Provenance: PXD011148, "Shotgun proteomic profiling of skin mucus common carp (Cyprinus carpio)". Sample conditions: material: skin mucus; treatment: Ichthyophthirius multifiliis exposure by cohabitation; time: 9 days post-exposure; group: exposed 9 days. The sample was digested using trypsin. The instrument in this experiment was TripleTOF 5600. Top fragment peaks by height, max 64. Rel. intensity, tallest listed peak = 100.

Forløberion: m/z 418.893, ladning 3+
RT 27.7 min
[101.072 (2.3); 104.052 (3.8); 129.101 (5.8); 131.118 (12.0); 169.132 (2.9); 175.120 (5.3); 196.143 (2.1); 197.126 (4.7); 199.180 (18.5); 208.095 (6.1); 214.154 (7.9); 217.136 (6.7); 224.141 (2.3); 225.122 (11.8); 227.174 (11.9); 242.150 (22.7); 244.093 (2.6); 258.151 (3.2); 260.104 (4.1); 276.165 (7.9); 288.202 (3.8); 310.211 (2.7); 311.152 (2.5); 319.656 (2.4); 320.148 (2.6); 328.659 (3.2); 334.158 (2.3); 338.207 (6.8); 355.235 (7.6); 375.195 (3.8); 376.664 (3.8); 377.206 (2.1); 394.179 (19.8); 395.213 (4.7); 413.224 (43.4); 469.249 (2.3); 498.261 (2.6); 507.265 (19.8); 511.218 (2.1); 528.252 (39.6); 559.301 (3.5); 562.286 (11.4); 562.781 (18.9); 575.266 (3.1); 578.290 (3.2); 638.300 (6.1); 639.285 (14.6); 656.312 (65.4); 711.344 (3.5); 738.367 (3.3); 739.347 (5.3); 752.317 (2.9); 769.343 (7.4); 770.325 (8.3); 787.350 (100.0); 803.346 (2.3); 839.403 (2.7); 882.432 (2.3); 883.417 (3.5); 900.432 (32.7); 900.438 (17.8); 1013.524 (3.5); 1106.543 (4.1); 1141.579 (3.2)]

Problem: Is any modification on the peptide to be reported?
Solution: None to report.

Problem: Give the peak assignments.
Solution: y1+ 175.12, y2+ 276.17, y3+ 413.22, y4+ 528.25, y5+ 656.31, y5++ 328.66, y6+ 787.35, y6++ 394.18, y7+ 900.44, y8+ 1013.52, y8++ 507.27, y9+ 1141.58, b2+ 242.15, b3+ 355.24, y2-H2O+ 258.15, y3-H2O+ 395.21, y5-H2O+ 638.30, y5-NH3+ 639.29, y5-H2O++ 319.66, y5-NH3++ 320.15, y6-H2O+ 769.34, y6-NH3+ 770.33, y7-H2O+ 882.43, y7-NH3+ 883.42, y8-H2O++ 498.26, y9-H2O++ 562.29, y9-NH3++ 562.78, b2-H2O+ 224.14, b2-NH3+ 225.12, b3-NH3+ 338.21, a2+ 214.15, int LL-CO 199.18, int LL 227.17, int QD 244.09, int MQ 260.10, imm. Q 101.07, imm. M 104.05

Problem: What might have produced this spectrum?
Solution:
- LQLLMQDHTR 0.99